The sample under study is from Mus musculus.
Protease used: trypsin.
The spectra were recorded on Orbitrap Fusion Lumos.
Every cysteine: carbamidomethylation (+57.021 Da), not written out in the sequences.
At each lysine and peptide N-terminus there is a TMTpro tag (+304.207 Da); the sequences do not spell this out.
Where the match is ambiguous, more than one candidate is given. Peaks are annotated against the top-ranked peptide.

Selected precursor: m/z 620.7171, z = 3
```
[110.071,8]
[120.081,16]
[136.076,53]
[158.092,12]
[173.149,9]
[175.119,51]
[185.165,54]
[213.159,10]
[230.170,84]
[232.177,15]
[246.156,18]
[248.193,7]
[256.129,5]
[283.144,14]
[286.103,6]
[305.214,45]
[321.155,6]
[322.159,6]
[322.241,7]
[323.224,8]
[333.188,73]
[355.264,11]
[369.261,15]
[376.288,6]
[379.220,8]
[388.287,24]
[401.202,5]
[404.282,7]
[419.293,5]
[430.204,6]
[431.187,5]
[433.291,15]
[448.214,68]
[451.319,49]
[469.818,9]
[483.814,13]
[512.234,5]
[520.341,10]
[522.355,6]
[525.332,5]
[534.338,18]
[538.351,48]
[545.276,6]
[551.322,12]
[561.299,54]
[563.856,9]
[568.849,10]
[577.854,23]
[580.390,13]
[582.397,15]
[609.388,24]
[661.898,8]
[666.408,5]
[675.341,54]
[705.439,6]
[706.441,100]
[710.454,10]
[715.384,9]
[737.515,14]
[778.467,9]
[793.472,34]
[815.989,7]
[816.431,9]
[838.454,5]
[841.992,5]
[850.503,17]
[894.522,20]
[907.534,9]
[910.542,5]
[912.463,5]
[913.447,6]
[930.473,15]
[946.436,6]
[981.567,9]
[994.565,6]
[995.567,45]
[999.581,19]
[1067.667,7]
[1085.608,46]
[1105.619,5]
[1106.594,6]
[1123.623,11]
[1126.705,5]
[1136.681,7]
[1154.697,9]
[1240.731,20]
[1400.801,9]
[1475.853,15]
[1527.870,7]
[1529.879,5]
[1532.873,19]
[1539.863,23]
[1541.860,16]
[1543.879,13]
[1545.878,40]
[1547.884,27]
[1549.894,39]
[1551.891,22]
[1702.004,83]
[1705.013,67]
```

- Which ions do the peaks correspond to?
  256.129 = SPA internal, 305.214 = tag ion, 369.261 = b1^2, 433.291 = b2^2, 451.319 = y1, 483.814 = b3^2, 520.341 = y2-H2O, 525.332 = b4-H2O^2, 534.338 = b4^2, 538.351 = y2, 568.849 = b5-H2O^2, 577.854 = b5^2, 609.388 = y3, 661.898 = b7^2, 706.441 = y4, 737.515 = b1, 793.472 = y5, 894.522 = y6, 995.567 = y7, 1067.667 = b4, 1105.619 = y8-H2O, 1106.594 = y8-NH3, 1123.623 = y8, 1126.705 = a5, 1136.681 = b5-H2O, 1154.697 = b5

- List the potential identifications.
  KQTTSPASK - 99%

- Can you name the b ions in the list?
  b1, b2, b3, b4, b5 and b7.

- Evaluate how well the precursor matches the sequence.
  From the calculated m/z, 620.7172, an error of -0.2 ppm follows.